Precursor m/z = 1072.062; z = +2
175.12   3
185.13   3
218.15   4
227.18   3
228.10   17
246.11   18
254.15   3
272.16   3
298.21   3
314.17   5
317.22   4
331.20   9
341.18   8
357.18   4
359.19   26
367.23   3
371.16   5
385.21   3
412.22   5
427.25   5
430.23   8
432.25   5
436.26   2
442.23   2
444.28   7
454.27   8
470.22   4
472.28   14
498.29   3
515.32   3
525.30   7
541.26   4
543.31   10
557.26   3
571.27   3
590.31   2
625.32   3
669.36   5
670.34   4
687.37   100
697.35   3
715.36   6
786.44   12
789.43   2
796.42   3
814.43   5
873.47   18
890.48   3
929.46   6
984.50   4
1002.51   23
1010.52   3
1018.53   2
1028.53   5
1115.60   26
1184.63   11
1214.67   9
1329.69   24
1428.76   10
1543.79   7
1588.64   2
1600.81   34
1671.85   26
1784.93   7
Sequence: SSALLAGDVDVIESVPSADVAK
Posterior probability: 99%
Mods: none
Elemental formula: C92H155N23O35
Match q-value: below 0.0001
Neutral mass: 2142.109 Da
Residues whose order the peaks leave open: S1-A3, S17-A18, A21-K22
Annotated peaks: 185.13 (int AL); 218.15 (y2); 227.18 (int LL); 228.10 (b3-18); 246.11 (b3); 254.15 (int SAL-18); 272.16 (int SAL); 298.21 (int ALL); 314.17 (int VDV); 317.22 (y3); 331.20 (a4); 341.18 (b4-18); 357.18 (int LAGD); 359.19 (b4); 371.16 (int PSAD); 427.25 (int VDVI); 432.25 (y4); 444.28 (a5); 454.27 (b5-18); 470.22 (int PSADV); 472.28 (b5); 515.32 (a6); 525.30 (b6-18); 541.26 (int PSADVA); 543.31 (b6); 590.31 (y6); 669.36 (y7-18); 670.34 (y7-17); 687.37 (y7); 697.35 (b8-18); 715.36 (b8); 786.44 (y8); 796.42 (b9-18); 814.43 (b9); 873.47 (y9); 929.46 (b10); 984.50 (y10-18); 1002.51 (y10); 1010.52 (b11-18); 1028.53 (b11); 1115.60 (y11); 1214.67 (y12); 1329.69 (y13); 1428.76 (y14); 1543.79 (y15); 1600.81 (y16); 1671.85 (y17); 1784.93 (y18)

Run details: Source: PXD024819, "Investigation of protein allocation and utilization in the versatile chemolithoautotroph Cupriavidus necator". The material is from Cupriavidus necator H16. Sample conditions: strain: H16 (DSM 428); genome: GCA_000009285.2; material: whole cells; setting: chemostat steady state; medium: minimal medium, ammonium limitation (fructose carbon source); dilution rate: 0.25 per hour. The digesting enzyme was trypsin. MS instrument: Q Exactive HF | fragmentation: HCD.